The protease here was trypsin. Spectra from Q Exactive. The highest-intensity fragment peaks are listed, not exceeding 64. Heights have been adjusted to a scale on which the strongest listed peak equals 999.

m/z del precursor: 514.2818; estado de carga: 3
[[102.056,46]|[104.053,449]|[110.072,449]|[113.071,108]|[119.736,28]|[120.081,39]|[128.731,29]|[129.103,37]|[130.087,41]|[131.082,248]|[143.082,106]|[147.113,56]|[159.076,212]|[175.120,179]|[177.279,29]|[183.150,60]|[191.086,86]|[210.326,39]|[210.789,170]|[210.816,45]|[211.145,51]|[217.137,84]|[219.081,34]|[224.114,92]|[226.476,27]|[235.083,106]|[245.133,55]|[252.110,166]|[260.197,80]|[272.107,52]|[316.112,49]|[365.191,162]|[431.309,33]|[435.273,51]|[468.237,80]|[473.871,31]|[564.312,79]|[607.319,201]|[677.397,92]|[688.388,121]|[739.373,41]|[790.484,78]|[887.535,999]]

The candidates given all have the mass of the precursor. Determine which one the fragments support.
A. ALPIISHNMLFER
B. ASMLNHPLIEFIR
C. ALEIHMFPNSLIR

Candidate B. Matched ions (b and y): 2 for A, 7 for B and 2 for C.

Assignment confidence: 99%
Interpreted peaks: 887.535 y7; 104.053 imm. M; 110.072 imm. H; 131.082 a2; 159.076 b2; 175.120 y1; 252.110 internal-NH; 365.191 internal-LNH; 224.114 internal-NH-CO; 677.397 y5; 191.086 internal-SM-CO; 217.137 internal-ML-CO; 564.312 y4; 790.484 y6; 183.150 internal-PL-CO; 245.133 internal-ML; 272.107 b3-H2O; 435.273 y3; 211.145 internal-PL; 102.056 imm. E; 120.081 imm. F; 219.081 internal-SM